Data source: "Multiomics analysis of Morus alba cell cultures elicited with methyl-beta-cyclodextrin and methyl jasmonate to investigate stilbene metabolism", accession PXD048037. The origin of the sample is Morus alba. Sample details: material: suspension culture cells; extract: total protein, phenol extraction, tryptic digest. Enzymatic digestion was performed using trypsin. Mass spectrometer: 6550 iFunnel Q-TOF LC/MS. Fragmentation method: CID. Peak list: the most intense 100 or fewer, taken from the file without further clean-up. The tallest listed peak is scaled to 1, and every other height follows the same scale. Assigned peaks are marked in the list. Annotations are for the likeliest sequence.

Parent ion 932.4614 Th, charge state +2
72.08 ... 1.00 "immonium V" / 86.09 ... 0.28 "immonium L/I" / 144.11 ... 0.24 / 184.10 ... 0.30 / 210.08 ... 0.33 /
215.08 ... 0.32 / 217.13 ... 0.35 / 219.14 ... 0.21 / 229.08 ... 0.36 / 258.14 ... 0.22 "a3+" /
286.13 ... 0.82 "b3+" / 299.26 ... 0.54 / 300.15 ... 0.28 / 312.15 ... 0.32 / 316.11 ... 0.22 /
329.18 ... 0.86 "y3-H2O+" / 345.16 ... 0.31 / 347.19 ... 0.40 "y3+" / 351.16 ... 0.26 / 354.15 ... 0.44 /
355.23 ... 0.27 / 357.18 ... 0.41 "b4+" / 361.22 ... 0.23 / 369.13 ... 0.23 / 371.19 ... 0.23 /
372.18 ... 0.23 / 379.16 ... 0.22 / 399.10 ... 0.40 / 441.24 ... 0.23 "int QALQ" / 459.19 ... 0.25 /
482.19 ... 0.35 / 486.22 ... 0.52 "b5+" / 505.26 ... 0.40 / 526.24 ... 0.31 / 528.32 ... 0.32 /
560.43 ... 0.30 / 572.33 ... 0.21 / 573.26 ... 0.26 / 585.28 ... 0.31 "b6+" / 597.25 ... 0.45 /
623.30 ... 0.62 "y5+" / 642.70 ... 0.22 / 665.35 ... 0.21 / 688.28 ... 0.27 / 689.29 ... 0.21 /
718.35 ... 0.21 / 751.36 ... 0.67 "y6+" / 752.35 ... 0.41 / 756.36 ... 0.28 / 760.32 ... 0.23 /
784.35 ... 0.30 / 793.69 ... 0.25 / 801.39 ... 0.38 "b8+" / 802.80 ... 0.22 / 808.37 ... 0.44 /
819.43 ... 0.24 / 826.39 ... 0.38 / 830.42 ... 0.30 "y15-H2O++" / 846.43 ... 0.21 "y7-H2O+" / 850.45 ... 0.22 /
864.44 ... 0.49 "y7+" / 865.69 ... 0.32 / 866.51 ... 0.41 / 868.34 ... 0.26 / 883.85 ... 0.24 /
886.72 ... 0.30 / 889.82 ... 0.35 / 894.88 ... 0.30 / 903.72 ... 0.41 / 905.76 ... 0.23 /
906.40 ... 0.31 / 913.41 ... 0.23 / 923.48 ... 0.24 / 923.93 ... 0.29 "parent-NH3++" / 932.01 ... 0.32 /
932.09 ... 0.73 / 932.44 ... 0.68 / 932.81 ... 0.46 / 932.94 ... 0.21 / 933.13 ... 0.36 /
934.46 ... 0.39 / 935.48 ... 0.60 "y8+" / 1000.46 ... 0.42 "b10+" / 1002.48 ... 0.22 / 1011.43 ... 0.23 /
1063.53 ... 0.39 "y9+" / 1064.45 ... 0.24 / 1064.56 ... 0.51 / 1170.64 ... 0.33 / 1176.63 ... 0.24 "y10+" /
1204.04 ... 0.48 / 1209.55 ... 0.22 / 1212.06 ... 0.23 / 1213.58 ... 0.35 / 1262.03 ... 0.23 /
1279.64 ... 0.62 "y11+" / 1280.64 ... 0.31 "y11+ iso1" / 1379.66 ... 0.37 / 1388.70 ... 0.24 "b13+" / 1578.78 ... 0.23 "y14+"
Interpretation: ADVAEVCIQALQFEEAK (firm, 99%)
Formula: C81H130N20O28S
Precursor mass error: -0.1 ppm
Bonds covered: 12 of 16
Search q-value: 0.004
Source protein: NAD(P)-binding domain-containing protein (L484_021269, W9SIH0)
Neutral mass: 1862.908 Da